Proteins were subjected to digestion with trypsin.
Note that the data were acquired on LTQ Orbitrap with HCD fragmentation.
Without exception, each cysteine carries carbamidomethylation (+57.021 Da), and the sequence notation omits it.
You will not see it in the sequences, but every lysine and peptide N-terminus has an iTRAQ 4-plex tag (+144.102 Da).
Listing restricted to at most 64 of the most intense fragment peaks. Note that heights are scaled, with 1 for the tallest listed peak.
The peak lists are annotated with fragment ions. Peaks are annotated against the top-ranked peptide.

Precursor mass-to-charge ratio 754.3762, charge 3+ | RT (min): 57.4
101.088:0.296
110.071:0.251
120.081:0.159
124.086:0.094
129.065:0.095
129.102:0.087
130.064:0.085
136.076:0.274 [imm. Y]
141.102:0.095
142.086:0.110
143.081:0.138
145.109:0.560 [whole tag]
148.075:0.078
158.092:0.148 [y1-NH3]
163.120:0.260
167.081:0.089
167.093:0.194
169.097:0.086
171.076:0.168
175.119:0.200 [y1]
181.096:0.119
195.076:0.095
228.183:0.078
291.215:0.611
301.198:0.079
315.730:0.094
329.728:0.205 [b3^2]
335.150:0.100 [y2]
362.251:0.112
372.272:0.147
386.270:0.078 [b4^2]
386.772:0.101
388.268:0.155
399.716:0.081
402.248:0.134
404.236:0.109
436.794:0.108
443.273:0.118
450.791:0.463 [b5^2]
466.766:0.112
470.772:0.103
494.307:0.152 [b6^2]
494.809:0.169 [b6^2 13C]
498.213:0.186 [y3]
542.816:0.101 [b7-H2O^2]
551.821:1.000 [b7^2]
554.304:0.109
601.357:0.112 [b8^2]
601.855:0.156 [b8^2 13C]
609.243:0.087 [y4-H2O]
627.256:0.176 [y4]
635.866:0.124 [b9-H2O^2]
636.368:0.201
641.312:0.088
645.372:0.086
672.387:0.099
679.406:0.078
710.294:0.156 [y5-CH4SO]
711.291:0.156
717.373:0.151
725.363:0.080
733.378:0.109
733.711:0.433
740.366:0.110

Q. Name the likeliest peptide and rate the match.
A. IQKLESDVSAQM(ox)EYCR (prob. 0.99)

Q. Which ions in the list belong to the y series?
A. y1, y2, y3 and y4.

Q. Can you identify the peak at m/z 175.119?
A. The ion at m/z 175.119 is y1, corresponding to the last residue (R), charge 1+.